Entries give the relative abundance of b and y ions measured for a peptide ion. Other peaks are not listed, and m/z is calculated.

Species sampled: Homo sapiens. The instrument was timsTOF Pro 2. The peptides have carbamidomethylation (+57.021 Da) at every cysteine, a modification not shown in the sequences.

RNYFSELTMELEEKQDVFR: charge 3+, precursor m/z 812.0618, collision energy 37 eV
396.722 : 30 (y6 2+), 421.256 : 42 (y3), 461.243 : 27 (y7 2+), 506.248 : 100 (b8 2+), 525.764 : 48 (y8 2+), 536.283 : 25 (y4), 581.283 : 27 (b4), 582.306 : 29 (y9 2+)
646.828 : 41 (y10 2+), 664.341 : 68 (y5), 712.348 : 54 (y11 2+), 792.436 : 25 (y6), 797.358 : 42 (b6), 910.442 : 12 (b7), 921.479 : 27 (y7), 1007.465 : 42 (b16 2+)
1056.999 : 25 (b17 2+), 1163.605 : 46 (y9), 1271.573 : 10 (b10), 1384.657 : 11 (b11), 1423.689 : 11 (y11), 1513.699 : 41 (b12)

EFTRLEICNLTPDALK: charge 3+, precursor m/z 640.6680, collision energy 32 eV
277.118 : 27 (b2), 322.684 : 66 (y6 2+), 331.234 : 32 (y3), 388.701 : 47 (b6 2+), 436.248 : 23 (y8 2+), 446.261 : 44 (y4), 516.263 : 39 (y9 2+), 534.267 : 53 (b4)
543.314 : 96 (y5), 582.279 : 44 (b9 2+), 638.821 : 20 (b10 2+), 644.361 : 100 (y6), 647.351 : 42 (b5), 689.345 : 60 (b11 2+), 757.445 : 27 (y7), 776.394 : 46 (b6)
822.443 : 38 (y14 2+), 871.488 : 78 (y8), 887.446 : 23 (b15 2+), 889.478 : 59 (b7), 895.977 : 19 (y15 2+), 1031.519 : 43 (y9), 1049.508 : 23 (b8), 1163.551 : 21 (b9)
1273.646 : 20 (y11)

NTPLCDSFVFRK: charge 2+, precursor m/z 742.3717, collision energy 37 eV
303.214 : 100 (y2), 450.282 : 53 (y3), 549.351 : 15 (y4), 696.419 : 41 (y5), 783.451 : 94 (y6), 898.478 : 58 (y7), 935.393 : 17 (b8), 1058.509 : 73 (y8)
1171.593 : 39 (y9), 1268.646 : 35 (y10)

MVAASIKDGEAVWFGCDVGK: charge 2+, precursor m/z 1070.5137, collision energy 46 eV
373.190 : 15 (b4), 460.222 : 29 (b5), 573.307 : 15 (b6), 635.282 : 56 (y6), 701.401 : 14 (b7), 782.350 : 76 (y7), 816.428 : 59 (b8), 968.429 : 33 (y8)
1002.492 : 64 (b10), 1067.498 : 13 (y9), 1073.530 : 28 (b11), 1138.535 : 13 (y10), 1172.598 : 42 (b12), 1324.599 : 18 (y12), 1358.677 : 13 (b13), 1439.626 : 100 (y13)
1505.746 : 78 (b14), 1562.767 : 28 (b15), 1567.721 : 17 (y14), 1680.805 : 17 (y15)

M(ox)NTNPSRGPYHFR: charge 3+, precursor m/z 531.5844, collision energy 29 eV
363.133 : 31 (b3), 510.262 : 69 (y8 2+), 558.789 : 32 (y9 2+), 615.810 : 65 (y10 2+), 622.310 : 32 (y4), 666.334 : 32 (y11 2+), 723.355 : 62 (y12 2+), 776.384 : 100 (y6)

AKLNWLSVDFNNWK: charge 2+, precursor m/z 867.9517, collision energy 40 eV
333.192 : 83 (y2), 613.346 : 57 (b5), 708.346 : 18 (y5), 726.430 : 100 (b6), 823.373 : 22 (y6), 922.442 : 100 (y7), 1122.558 : 39 (y9), 1308.637 : 36 (y10)

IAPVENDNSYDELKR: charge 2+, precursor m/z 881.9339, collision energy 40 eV
282.181 : 13 (b3), 303.214 : 83 (y2), 381.250 : 83 (b4), 510.292 : 47 (b5), 545.341 : 84 (y4), 624.335 : 61 (b6), 660.367 : 80 (y5), 739.362 : 35 (b7)
823.431 : 31 (y6), 910.463 : 17 (y7), 1024.506 : 45 (y8), 1139.533 : 37 (y9), 1218.527 : 32 (b11), 1253.576 : 100 (y10), 1382.618 : 68 (y11), 1481.687 : 13 (y12)
1578.739 : 13 (y13)

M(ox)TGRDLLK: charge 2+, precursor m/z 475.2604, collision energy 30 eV
260.197 : 14 (y2), 462.213 : 18 (b4), 488.308 : 29 (y4), 577.240 : 100 (b5), 690.324 : 22 (b6)

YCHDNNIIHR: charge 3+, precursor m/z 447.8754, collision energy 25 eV
312.178 : 69 (y2), 345.619 : 31 (b5 2+), 402.640 : 44 (b6 2+), 425.262 : 100 (y3), 461.160 : 61 (b3), 509.762 : 30 (y8 2+), 538.346 : 26 (y4), 576.187 : 52 (b4)
589.778 : 12 (y9 2+), 652.389 : 25 (y5), 690.230 : 49 (b5), 766.432 : 45 (y6), 804.273 : 11 (b6), 881.459 : 15 (y7)

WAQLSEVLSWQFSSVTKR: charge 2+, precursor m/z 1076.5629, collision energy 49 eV
303.214 : 53 (y2), 386.182 : 58 (b3), 404.262 : 61 (y3), 499.266 : 100 (b4), 590.362 : 13 (y5), 677.394 : 28 (y6), 814.409 : 56 (b7), 824.462 : 13 (y7)
952.521 : 43 (y8), 1014.525 : 46 (b9), 1200.605 : 46 (b10), 1225.632 : 43 (y10), 1338.716 : 35 (y11), 1437.785 : 44 (y12), 1566.828 : 14 (y13), 1653.859 : 13 (y14)